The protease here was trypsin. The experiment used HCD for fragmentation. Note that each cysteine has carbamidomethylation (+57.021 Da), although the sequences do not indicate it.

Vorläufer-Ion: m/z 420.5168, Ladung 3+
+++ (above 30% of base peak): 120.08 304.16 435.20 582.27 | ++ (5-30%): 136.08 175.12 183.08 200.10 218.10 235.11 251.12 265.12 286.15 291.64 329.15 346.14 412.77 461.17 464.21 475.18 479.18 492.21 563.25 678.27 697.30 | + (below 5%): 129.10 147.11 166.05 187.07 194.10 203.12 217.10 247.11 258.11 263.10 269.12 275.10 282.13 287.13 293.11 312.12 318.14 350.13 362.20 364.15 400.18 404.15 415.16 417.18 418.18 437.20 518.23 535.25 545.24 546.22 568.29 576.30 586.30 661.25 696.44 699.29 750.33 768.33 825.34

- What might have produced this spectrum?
  AQEYADFMER (confidence 99%)

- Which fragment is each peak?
  175.12 y1
304.16 y2
435.20 y3
218.10 y3++
582.27 y4
291.64 y4++
697.30 y5
768.33 y6
200.10 b2
329.15 b3
492.21 b4
563.25 b5
678.27 b6
825.34 b7
286.15 y2-H2O
287.13 y2-NH3
418.18 y3-NH3
750.33 y6-H2O
183.08 b2-NH3
312.12 b3-NH3
475.18 b4-NH3
545.24 b5-H2O
546.22 b5-NH3
661.25 b6-NH3
464.21 a4
535.25 a5
187.07 internal-AD
235.11 internal-YA
258.11 internal-QE
263.10 internal-DF
265.12 internal-EY-CO
275.10 internal-EY-H2O
293.11 internal-EY
346.14 internal-EYA-H2O
350.13 internal-YAD
364.15 internal-EYA
479.18 internal-EYAD
120.08 Imm-F
136.08 Imm-Y

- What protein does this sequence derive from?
  BMP/retinoic acid-inducible neural-specific protein 2 (BRINP2, Q9C0B6), residues 68 to 77.

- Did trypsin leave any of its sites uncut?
  The peptide contains none.

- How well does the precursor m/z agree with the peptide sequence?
  The calculated m/z is 420.5169, so the error is -0.2 ppm.